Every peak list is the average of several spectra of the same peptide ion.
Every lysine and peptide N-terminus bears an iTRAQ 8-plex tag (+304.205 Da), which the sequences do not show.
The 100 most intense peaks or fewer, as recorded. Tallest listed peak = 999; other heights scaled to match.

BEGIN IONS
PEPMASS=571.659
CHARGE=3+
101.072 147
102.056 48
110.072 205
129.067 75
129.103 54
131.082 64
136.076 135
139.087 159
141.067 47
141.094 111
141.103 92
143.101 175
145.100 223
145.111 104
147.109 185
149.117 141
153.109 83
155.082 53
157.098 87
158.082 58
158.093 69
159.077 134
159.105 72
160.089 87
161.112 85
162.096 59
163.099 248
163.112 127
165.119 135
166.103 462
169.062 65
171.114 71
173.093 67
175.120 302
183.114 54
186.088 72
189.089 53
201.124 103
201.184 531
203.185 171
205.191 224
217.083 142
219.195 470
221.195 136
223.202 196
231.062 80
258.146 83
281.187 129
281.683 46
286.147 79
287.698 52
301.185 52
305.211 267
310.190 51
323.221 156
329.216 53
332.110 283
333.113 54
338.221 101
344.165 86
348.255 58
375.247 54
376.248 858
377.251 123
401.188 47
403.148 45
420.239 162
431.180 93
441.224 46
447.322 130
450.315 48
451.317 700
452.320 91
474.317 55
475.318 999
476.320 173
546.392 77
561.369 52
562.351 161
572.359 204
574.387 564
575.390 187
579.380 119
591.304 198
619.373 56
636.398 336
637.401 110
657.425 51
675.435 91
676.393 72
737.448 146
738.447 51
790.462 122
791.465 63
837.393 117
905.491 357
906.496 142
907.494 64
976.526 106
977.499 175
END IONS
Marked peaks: 451.317 y1, 579.380 y2, 636.398 y3, 737.448 y4, 376.248 b1, 475.318 b2, 574.387 b3, 675.435 b4, 790.462 b5, 905.491 b6, 976.526 b7, 561.369 y2-H2O, 562.351 y2-NH3, 619.373 y3-NH3, 310.190 y3-NH3(2+), 657.425 b4-H2O, 348.255 a1, 447.322 a2, 546.392 a3, 332.110 TDD internal, 403.148 TDDA internal, 431.180 VTDD internal, 101.072 immonium Q, 305.211 intact tag, 333.113 TDD internal+i, 377.251 b1+i, 452.320 y1+i, 476.320 b2+i, 575.390 b3+i, 637.401 y3+i, 738.447 y4+i, 791.465 b5+i, 906.496 b6+i, 907.494 b6+2i
Peptide call: AVVTDDATGQK
Confidence: 99%
Modified residues: only the fixed ones; Molecular formula: C59[13C]14H125N19[15N]2O25; Calculated monoisotopic mass: 1711.9566 Da; Matched intensity: 45%; Backbone bonds with an ion: 10 of 10; Protein match: Bifunctional aldehyde-alcohol dehydrogenase AdhE (adhE, P0A9Q7); Protein's organism: Escherichia coli; Residues whose order the peaks leave open: none

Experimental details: Species: Escherichia coli. Tandem mass spectra were obtained by HCD.